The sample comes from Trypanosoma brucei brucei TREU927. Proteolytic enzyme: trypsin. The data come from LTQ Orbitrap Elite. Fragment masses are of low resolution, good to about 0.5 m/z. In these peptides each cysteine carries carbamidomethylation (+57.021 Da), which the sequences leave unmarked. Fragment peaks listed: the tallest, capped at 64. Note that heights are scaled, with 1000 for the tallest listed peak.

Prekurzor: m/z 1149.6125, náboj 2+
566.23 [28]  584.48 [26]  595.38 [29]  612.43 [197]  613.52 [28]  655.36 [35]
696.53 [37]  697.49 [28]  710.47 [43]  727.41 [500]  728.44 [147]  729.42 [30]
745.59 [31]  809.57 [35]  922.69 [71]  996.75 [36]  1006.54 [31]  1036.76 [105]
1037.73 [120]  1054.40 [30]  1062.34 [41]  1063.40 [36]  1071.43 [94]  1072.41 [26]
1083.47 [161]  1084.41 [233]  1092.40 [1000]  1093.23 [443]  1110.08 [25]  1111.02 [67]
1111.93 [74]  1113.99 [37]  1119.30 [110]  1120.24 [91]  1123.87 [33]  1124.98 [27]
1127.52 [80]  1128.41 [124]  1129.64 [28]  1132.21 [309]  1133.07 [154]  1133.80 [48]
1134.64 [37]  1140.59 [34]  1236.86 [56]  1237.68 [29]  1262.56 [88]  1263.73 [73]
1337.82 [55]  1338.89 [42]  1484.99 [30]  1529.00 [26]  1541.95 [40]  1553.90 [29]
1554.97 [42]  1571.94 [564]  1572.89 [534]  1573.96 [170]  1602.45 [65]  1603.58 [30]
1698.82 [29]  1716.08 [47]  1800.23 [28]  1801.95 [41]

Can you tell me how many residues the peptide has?
Length: 20 residues.

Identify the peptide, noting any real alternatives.
DRILNDSFTAENLLITHGLR (very high, 99%)

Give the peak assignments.
a5	584.48
b5-17	595.38
b5	612.43
b5 isotope	613.52
y6	696.53
b6-17	710.47
b6	727.41
b6 isotope	728.44
y7	809.57
y8	922.69
y9	1036.76
y19-18^2+	1083.47
y19^2+	1092.40
b10	1133.80
b10 isotope	1134.64
y11	1236.86
y11 isotope	1237.68
b11	1262.56
b11 isotope	1263.73
y12	1337.82
y12 isotope	1338.89
y13	1484.99
y14-18	1553.90
y14-17	1554.97
y14	1571.94
y14 isotope	1572.89
b15-17	1698.82
b15	1716.08

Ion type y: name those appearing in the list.
y6, y7, y8, y9, y11, y12, y13, y14 and y19.

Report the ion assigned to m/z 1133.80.
mz=1133.80; ion=b10; description=the first 10 residues (DRILNDSFTA), charge 1+